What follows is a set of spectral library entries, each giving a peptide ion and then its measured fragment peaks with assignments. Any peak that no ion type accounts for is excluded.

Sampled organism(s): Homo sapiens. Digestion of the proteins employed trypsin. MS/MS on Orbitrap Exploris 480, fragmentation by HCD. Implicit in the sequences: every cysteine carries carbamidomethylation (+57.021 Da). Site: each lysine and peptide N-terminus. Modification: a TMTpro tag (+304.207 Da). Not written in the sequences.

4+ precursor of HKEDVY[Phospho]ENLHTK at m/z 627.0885
110.071 100 imm(H)
216.041 5 imm(Y(ph))
223.155 3 internal LH-CO
239.114 4 internal HT
251.150 5 internal LH
305.214 15 whole tag
336.211 26 y(3)-H2O^2+
345.216 27 y(3)^2+
373.552 12 b(4)^3+
392.753 8 y(4)-H2O^2+
414.278 6 a(1)
437.791 7 b(2)^2+
442.272 9 b(1)
451.319 37 y(1)
458.780 4 y(5)^2+
487.585 11 b(6)^3+
502.312 8 b(3)^2+
530.599 15 b(7)^3+
534.356 6 y(2)-H2O
552.367 99 y(2)
559.825 42 b(4)^2+
562.351 7 internal KE
568.613 11 b(8)^3+
602.593 9 p-H3PO4^4+
602.841 4 p-H3PO4^4+ 13C
606.308 3 b(9)^3+
609.359 21 b(5)^2+
622.585 27 p-H2O^4+
622.834 9 p-NH3^4+
651.994 4 b(10)^3+
671.415 10 y(3)-H2O
685.676 5 b(11)^3+
689.425 44 y(3)
694.349 7 y(8)^2+
730.873 12 b(6)^2+
795.394 20 b(7)^2+
802.509 3 y(4)
843.411 4 b(8)-H2O^2+
852.416 73 b(8)^2+
908.958 24 b(9)^2+
916.552 3 y(5)
Conf.: near certain

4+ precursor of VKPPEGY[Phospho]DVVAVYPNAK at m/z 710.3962
102.055 12 imm(E)
136.076 59 imm(Y)
367.233 20 y(4)^2+
448.763 15 y(5)^2+
451.320 13 y(1)
522.357 23 y(2)
580.371 18 b(5)^2+
636.400 19 y(3)
733.453 68 y(4)
739.234 25 internal PPEGY[Phospho]D
787.909 100 b(8)^2+
836.585 15 b(2)
837.444 87 b(9)^2+
886.980 24 b(10)^2+
887.478 30 b(10)^2+ 13C
922.498 33 b(11)^2+
922.998 43 b(11)^2+ 13C
Conf.: near certain

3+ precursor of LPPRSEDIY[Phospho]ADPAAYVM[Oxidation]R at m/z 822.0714
102.055 4 imm(E)
112.086 4 imm(R-NH3)
136.075 23 imm(Y)
175.118 19 y(1)
216.041 4 imm(Y(ph))
305.214 4 whole tag
384.755 7 b(4)^2+
390.303 6 a(1)
418.297 22 b(1)
492.792 10 b(6)^2+
550.305 53 b(7)^2+
606.847 8 b(8)^2+
728.360 6 b(9)^2+
759.412 95 y(7)-CH4SO
800.732 100 p-CH4SO^3+
812.386 6 b(11)-H2O^2+
905.437 15 b(13)^2+
940.958 9 b(14)^2+
941.459 13 b(14)^2+ 13C
945.479 8 y(9)-CH4SO
1301.589 9 y(11)-CH4SO
Conf.: near certain

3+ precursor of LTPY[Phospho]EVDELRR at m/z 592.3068
102.055 10 imm(E)
112.087 15 imm(R-NH3)
136.076 18 imm(Y)
175.119 89 y(1)
216.042 27 imm(Y(ph))
222.656 42 y(3)^2+
278.172 20 y(4)-H2O^2+
287.177 100 y(4)^2+
305.215 23 whole tag
331.220 13 y(2)
344.690 43 y(5)^2+
394.225 32 y(6)^2+
418.299 46 b(1)
427.278 11 y(3)-NH3
470.133 19 internal PY[Phospho]E
501.336 23 b(2)-H2O
519.346 87 b(2)
556.320 26 y(4)-NH3
569.201 12 internal PY[Phospho]EV
571.180 11 internal TPY[Phospho]E
573.347 41 y(4)
586.304 17 p-H2O^3+
620.274 12 y(9)-NH3^2+
628.788 27 y(9)^2+
671.348 12 y(5)-NH3
679.311 16 y(10)^2+
684.228 16 internal PY[Phospho]EVD
688.374 18 y(5)
770.417 16 y(6)-NH3
1239.542 11 y(9)-NH3
1256.569 51 y(9)
Conf.: near certain

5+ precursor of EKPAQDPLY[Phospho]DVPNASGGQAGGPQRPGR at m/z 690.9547
112.087 1 imm(R-NH3)
158.092 1 y(1)-NH3
175.119 3 y(1)
183.149 4 internal PL-CO
184.108 3 internal PN-CO
186.087 2 internal NA
211.144 2 internal PL
212.103 10 internal PN
216.042 8 imm(Y(ph))
244.093 2 internal QD
283.140 6 internal PNA
305.215 2 whole tag
312.167 1 y(3)-NH3
326.171 1 internal DPL
329.193 7 y(3)
412.183 3 internal PAQD
412.728 2 y(8)^2+
433.783 24 b(2)^2+
434.257 4 b(1)
448.247 2 y(9)^2+
454.174 5 internal PLY[Phospho]
468.268 1 y(4)-NH3
472.148 3 internal LY[Phospho]D
502.922 11 y(16)^3+
517.828 9 b(4)^2+
540.787 2 y(11)^2+
569.201 21 internal DPLY[Phospho]
569.297 15 y(12)^2+
581.857 18 b(5)^2+
612.813 18 y(13)^2+
630.366 2 b(6)-H2O^2+
630.858 1 b(6)-NH3^2+
639.371 71 b(6)^2+
648.332 20 y(14)^2+
687.897 5 b(7)^2+
696.840 5 y(15)-NH3^2+
705.353 22 y(15)^2+
725.342 4 y(21)^3+
744.439 14 b(8)^2+
744.874 4 y(16)-H2O^2+
745.366 10 y(16)-NH3^2+
750.401 1 y(7)-NH3
753.879 100 y(16)^2+
803.414 5 y(17)^2+
807.421 4 y(8)-NH3
860.927 5 y(18)^2+
861.428 7 y(18)^2+ 13C
865.954 4 b(9)^2+
866.558 3 b(2)
878.459 3 y(9)-NH3
914.462 2 b(10)-H2O^2+
923.467 33 b(10)^2+
973.001 3 b(11)^2+
982.442 3 y(19)^2+
1120.562 2 y(12)-NH3
1207.593 2 y(13)-NH3
1277.735 6 b(6)
1278.630 1 b(18)^2+
Conf.: near certain